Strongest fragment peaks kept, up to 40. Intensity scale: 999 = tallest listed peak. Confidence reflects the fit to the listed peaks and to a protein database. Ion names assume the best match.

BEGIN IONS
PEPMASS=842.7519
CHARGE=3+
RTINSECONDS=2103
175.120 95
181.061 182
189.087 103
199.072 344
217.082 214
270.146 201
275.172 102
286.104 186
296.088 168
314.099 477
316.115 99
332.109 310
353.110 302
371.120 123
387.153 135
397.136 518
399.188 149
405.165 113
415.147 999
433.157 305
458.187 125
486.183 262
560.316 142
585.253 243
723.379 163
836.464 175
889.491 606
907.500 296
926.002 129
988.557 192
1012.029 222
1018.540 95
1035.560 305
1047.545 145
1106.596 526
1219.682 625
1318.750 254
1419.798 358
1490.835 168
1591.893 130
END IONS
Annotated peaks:
275.172: y3 +GAK
560.316: y5 +RE
723.379: y6 +Y
836.464: y7 +I
907.500: y8 +A
1035.560: y9 +Q
1106.596: y10 +A
1219.682: y11 +L
1318.750: y12 +V
1419.798: y13 +T
1490.835: y14 +A
1591.893: y15 +T
926.002: y18(2+) +GTT
1012.029: y20(2+) +GD
1047.545: y21(2+) +A
217.082: b2 +[+27.9949]-TS
332.109: b3 +D
433.157: b4 +T
889.491: y8-H2O
1018.540: y9-NH3
199.072: b2-H2O
314.099: b3-H2O
415.147: b4-H2O
486.183: b5-H2O
189.087: a2
405.165: a4
Best hit: [+27.9949]-TSDTAGDGTTTATVLAQAIYREGAK
Estimated probability: 90%
Mods: formylation on the N-terminus
Calculated mass: 2525.2245 Da
Share of listed intensity explained: 74%
Cleavages seen: 17 of 24
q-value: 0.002
Protein match: Chaperonin GroEL (groEL, A0A0K2G9S5)
Protein positions: 80-104
Stretches of unproven order: T1-S2, G6-D7, G8-T10, R21-E22, G23-K25

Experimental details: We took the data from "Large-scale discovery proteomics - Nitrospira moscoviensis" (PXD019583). Source species: Nitrospira moscoviensis. Recorded for this sample: strain: M-1; genome: NZ_CP011801.1; material: cells; medium: NOB mineral salts medium with nitrite; setting: membrane bioreactor, steady state; extract: membrane protein fraction (DDM solubilised). The digest was prepared with trypsin. The mass spectrometer was Q Exactive.